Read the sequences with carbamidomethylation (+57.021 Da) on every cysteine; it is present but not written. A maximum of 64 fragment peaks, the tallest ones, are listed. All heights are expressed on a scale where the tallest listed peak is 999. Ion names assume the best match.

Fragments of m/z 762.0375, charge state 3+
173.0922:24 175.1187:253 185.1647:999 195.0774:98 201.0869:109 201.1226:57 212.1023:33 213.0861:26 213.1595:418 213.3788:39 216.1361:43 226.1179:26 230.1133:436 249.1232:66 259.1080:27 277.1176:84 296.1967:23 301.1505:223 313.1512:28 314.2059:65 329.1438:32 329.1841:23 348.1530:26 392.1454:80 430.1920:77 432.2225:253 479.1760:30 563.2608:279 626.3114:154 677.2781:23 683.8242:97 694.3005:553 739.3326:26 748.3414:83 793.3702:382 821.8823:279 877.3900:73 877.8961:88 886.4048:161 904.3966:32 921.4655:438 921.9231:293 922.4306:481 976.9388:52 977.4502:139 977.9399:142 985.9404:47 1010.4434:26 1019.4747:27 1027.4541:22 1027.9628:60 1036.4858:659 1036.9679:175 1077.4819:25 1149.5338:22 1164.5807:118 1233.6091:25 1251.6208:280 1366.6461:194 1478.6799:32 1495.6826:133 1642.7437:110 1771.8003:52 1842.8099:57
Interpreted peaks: internal-AE-CO (173.0922), y1 (175.1187), a2 (185.1647), internal-AE (201.0869), internal-VT (201.1226), internal-TQ-H2O (212.1023), b2 (213.1595), internal-SK (216.1361), internal-TQ (230.1133), internal-EF-CO (249.1232), internal-EF-H2O (259.1080), internal-EF (277.1176), b3-H2O (296.1967), internal-TQA (301.1505), b3 (314.2059), internal-QAE (329.1438), internal-VTQ (329.1841), internal-AEF (348.1530), internal-FED (392.1454), internal-TQAE (430.1920), y4 (432.2225), internal-FEDS (479.1760), y5 (563.2608), y11 2+ (626.3114), y6-NH3 (677.2781), y12 2+ (683.8242), y6 (694.3005), y13-H2O 2+ (739.3326), y13 2+ (748.3414), y7 (793.3702), y14 2+ (821.8823), y15-H2O 2+ (877.3900), y15-NH3 2+ (877.8961), y15 2+ (886.4048), y8 (921.4655), y16 2+ (921.9231), y16 2+ M+1 (922.4306), y17-H2O 2+ (976.9388), y17-NH3 2+ (977.4502), y17 2+ (985.9404), y9-NH3 (1019.4747), y18-H2O 2+ (1027.4541), y18-NH3 2+ (1027.9628), y9 (1036.4858), y19-NH3 2+ (1077.4819), y10 (1164.5807), y11-H2O (1233.6091), y11 (1251.6208), y12 (1366.6461), y13-NH3 (1478.6799), y13 (1495.6826), y14 (1642.7437), y15 (1771.8003), y16 (1842.8099)
Sequences that fit:
#1 LVTQAEFEDSKDKVMMGAER | almost certain
Mods: none | Precursor mass error: +1.4 ppm | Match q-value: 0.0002 | Neutral mass: 2283.091 Da

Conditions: This sample is of Hyphomicrobium sp. MC8b origin. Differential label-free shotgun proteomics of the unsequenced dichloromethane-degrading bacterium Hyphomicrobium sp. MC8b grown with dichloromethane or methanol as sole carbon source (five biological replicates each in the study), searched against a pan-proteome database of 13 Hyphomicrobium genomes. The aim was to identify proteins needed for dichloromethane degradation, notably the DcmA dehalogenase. Sample details: strain: MC8b; material: cells; medium: mineral minimal medium; time: exponential phase; genome: PRJEB40967. Proteins were cut into peptides with trypsin. MS instrument: Q Exactive HF.